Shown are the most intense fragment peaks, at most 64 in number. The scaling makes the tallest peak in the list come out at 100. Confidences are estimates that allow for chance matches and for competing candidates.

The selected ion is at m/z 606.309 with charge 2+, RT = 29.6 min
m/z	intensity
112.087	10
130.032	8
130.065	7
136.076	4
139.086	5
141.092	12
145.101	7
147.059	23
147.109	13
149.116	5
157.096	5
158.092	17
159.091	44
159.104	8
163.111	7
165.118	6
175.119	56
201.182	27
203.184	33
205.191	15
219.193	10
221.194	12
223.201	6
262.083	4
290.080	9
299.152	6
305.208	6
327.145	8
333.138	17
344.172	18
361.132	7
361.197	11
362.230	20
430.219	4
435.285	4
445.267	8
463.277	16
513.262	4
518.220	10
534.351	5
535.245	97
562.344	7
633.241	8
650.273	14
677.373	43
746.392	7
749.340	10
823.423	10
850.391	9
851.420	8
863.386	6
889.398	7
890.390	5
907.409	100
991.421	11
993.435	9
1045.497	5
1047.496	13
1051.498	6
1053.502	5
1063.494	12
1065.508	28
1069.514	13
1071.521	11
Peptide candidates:
  [iTRAQ8plex]-GTVDC[Propionamide]WR	90%
Modified residues: an iTRAQ 8-plex tag on the N-terminus and propionamide on C5
Elemental formula: C45[13C]7H82N15[15N]O15S
Calculated monoisotopic mass: 1210.6071 Da
Backbone bonds with an ion: 6 of 6
Measured neutral mass: 1210.603 Da
Order not shown by the fragments: none
Labelled peaks:
m/z 535.245: y3
m/z 175.119: y1
m/z 159.091: imm. W
m/z 677.373: b4
m/z 362.230: b1
m/z 344.172: y2-NH3
m/z 158.092: y1-NH3
m/z 333.138: internal-C[Propionamide]W-CO
m/z 463.277: b2
m/z 650.273: y4
m/z 361.197: y2
m/z 518.220: y3-NH3
m/z 112.087: imm. R-NH3
m/z 749.340: y5
m/z 823.423: a5
m/z 850.391: y6
m/z 290.080: internal-DC[Propionamide]
m/z 633.241: y4-NH3
m/z 445.267: b2-H2O
m/z 851.420: b5
m/z 562.344: b3
m/z 361.132: internal-C[Propionamide]W
m/z 534.351: a3
m/z 262.083: internal-DC[Propionamide]-CO
m/z 435.285: a2

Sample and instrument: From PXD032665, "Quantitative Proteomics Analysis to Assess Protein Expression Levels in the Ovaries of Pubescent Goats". The sample was prepared from Capra hircus. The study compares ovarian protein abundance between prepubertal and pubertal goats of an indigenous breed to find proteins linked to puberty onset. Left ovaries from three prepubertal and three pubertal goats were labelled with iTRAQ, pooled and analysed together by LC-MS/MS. Recorded for this sample: strain: Anhui white goat; material: ovary; itraq mix: prepubertal and pubertal ovaries. The sample was digested using trypsin. Acquisition was done on Q Exactive HF.